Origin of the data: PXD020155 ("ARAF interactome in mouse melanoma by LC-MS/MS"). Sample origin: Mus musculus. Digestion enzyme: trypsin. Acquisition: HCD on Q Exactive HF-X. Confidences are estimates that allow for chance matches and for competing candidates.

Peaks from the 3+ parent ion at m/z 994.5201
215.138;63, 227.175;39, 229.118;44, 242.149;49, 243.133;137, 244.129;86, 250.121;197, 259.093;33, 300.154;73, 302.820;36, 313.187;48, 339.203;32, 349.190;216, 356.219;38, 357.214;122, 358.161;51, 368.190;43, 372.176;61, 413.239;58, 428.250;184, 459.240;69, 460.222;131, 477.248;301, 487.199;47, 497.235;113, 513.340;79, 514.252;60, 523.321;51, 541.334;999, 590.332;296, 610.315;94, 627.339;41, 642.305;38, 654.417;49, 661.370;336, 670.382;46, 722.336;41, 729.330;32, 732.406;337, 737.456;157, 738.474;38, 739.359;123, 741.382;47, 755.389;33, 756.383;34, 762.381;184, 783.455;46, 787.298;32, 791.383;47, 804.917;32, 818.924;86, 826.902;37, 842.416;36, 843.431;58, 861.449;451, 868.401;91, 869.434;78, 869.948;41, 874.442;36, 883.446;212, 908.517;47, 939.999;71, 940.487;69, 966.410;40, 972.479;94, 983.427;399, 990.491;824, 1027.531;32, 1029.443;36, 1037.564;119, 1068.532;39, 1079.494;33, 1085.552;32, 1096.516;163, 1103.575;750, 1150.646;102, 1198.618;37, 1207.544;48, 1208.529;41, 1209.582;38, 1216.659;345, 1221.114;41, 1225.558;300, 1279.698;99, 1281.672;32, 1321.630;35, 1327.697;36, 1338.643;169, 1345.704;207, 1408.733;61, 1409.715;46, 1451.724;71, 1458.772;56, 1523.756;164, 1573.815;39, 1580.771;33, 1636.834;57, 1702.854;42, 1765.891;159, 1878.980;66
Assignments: b5 (541.334), y9 (990.491), y10 (1103.575), y8 (861.449), y11 (1216.659), y7 (732.406), y6 (661.370), y4 (477.248), y5 (590.332), y3 (349.190), b16^2 (883.446), y12 (1345.704), y2 (250.121), b4 (428.250), b14^2 (762.381), b14 (1523.756), b16 (1765.891), b7 (737.456), int EL (243.133), y4-NH3 (460.222), b3 (357.214), b10 (1037.564), int PVGNE (497.235), b11 (1150.646), b12 (1279.698), int PVGNEL (610.315), y9-H2O (972.479), b15^2 (818.924), b2 (244.129), a5 (513.340), int DLA (300.154), y4-H2O (459.240), b17 (1878.980), int EL-CO (215.138), int ELE (372.176), b13 (1408.733), int DLAL (413.239), y8-H2O (843.431), b15 (1636.834), int EDL (358.161), b5-H2O (523.321), int LQ (242.149), int ALQ (313.187), b9 (908.517), int LEED (487.199), b26-NH3^2 (1409.715), int DL (229.118), int PVGN (368.190), y15 (1702.854), y22^2 (1221.114), int IL (227.175), y14 (1573.815), int LEI (356.219), b16-H2O^2 (874.442), y12-H2O (1327.697), int EE (259.093), b3-H2O (339.203)
Rank 1: KDLALPVGNELEEDLEILEEAALQVCK
Reliability: 0.99
Elemental formula: C130H217N31O46S
Calculated monoisotopic mass: 2980.5315 Da
Mass error: +2.3 ppm
Precursor neutral mass: 2980.538 Da
Residues whose order the peaks leave open: K1-D2, P6-V7, G8-N9, C26-K27